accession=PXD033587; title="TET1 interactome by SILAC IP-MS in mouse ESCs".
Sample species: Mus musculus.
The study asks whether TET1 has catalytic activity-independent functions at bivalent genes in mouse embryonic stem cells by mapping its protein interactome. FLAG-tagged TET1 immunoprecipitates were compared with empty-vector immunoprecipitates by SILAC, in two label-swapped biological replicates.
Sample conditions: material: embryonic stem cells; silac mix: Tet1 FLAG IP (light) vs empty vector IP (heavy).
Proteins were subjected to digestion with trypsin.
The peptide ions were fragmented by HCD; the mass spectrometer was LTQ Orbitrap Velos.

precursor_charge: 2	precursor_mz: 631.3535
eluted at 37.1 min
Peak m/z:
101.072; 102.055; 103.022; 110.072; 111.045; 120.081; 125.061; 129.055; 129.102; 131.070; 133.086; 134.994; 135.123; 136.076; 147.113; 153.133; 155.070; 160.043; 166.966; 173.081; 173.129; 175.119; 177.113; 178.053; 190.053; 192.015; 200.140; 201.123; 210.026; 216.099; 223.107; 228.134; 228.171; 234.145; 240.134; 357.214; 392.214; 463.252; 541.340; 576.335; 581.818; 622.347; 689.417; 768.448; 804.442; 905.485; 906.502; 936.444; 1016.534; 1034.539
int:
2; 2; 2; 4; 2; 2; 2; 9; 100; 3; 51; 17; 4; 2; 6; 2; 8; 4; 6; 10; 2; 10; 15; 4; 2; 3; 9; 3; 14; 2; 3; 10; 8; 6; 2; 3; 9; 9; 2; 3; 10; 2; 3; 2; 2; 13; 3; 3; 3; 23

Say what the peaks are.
{"147.113": "y1 +K", "234.145": "y2 +S", "392.214": "y4 +SA", "463.252": "y5 +A", "576.335": "y6 +L", "689.417": "y7 +I", "804.442": "y8 +D", "905.485": "y9 +T", "1034.539": "y10 +E", "581.818": "y11^2+ +K", "228.171": "b2 +VK", "357.214": "b3 +E", "129.102": "y1-H2O", "1016.534": "y10-H2O", "622.347": "p-H2O^2+", "102.055": "imm. E"}

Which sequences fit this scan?
  VKETDILASASK | secure, 99%

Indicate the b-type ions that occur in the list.
b2 and b3.

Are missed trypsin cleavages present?
Yes, 1: after K2.